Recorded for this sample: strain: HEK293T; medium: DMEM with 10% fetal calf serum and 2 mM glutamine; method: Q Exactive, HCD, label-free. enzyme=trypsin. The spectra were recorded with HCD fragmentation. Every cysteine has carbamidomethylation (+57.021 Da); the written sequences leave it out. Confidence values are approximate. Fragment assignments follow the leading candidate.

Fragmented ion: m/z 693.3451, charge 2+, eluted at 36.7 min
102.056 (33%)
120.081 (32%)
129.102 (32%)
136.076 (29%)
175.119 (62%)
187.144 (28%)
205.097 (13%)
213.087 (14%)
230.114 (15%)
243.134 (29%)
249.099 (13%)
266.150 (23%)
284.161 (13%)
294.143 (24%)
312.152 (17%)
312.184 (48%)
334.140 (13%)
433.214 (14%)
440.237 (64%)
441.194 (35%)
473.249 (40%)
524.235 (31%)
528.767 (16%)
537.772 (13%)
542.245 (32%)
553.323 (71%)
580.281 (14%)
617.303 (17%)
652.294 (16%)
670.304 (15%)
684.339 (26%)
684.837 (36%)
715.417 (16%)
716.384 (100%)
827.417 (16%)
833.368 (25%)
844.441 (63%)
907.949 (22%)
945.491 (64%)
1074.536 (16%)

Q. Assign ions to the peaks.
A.
m/z 175.12: y1 +R
m/z 440.24: y3 +QH
m/z 553.32: y4 +L
m/z 716.38: y5 +Y
m/z 844.44: y6 +Q
m/z 945.49: y7 +T
m/z 473.25: y7^2
m/z 1074.54: y8 +E
m/z 537.77: y8^2
m/z 312.15: b3 +[-17.0265]-QSL
m/z 441.19: b4 +E
m/z 542.25: b5 +T
m/z 670.30: b6 +Q
m/z 833.37: b7 +Y
m/z 827.42: y6-NH3
m/z 528.77: y8-H2O^2
m/z 294.14: b3-H2O
m/z 524.24: b5-H2O
m/z 652.29: b6-H2O
m/z 284.16: a3
m/z 684.34: precursor-H2O^2
m/z 684.84: precursor-NH3^2
m/z 230.11: int(TQ)
m/z 243.13: int(LE)
m/z 102.06: imm. E
m/z 136.08: imm. Y

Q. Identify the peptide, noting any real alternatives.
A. [-17.0265]-QSLETQYLQHR
Probability correct: 99%

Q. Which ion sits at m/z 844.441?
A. You are looking at y6 at m/z 844.441, which corresponds to the last 6 residues (QYLQHR), charge 1+.

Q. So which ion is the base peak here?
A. The signal at m/z 716.384 is annotated y5: the last 5 residues (YLQHR), charge 1+.

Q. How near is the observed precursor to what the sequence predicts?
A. That is an error of +1.5 ppm, since the calculated m/z is 693.3440.

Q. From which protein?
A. Serine/threonine-protein kinase SIK2 (SIK2, Q9H0K1), residues 673 to 683.